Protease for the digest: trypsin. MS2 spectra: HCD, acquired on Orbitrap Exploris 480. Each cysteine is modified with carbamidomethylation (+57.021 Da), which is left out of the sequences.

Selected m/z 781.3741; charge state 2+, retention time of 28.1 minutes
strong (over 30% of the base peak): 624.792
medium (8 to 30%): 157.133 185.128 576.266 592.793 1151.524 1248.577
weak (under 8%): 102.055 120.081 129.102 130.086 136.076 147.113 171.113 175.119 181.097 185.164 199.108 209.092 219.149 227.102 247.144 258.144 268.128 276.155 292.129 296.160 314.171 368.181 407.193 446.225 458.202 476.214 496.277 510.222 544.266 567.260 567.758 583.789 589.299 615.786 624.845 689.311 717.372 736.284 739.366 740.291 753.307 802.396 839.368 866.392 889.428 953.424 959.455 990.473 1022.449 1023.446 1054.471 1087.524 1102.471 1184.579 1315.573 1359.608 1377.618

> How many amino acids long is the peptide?
Residue count: 14.

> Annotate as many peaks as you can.
147.11: y1 +K; 276.16: y2 +E; 510.22: y4 +SM[Oxidation]; 753.31: y6 +QD; 866.39: y7 +I; 953.42: y8 +S; 1054.47: y9 +T; 1151.52: y10 +P; 576.27: y10++; 1248.58: y11 +P; 624.79: y11++; 1377.62: y12 +E; 689.31: y12++; 185.13: b2 +AI; 314.17: b3 +E; 129.10: y1-H2O; 130.09: y1-NH3; 258.14: y2-H2O; 446.23: y4-CH4SO; 736.28: y6-NH3; 802.40: y7-CH4SO; 889.43: y8-CH4SO; 990.47: y9-CH4SO; 1087.52: y10-CH4SO; 544.27: y10-CH4SO++; 567.26: y10-H2O++; 567.76: y10-NH3++; 1184.58: y11-CH4SO; 592.79: y11-CH4SO++; 615.79: y11-H2O++; 1359.61: y12-H2O; 296.16: b3-H2O; 157.13: a2; 171.11: internal-PT-CO; 181.10: internal-PT-H2O; 199.11: internal-PT; 209.09: internal-EP-H2O; 227.10: internal-EP; 496.28: internal-PPTSI; 102.06: immonium E

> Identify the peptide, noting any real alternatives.
1. AIEPPTSIQDSM[Oxidation]EK [99%]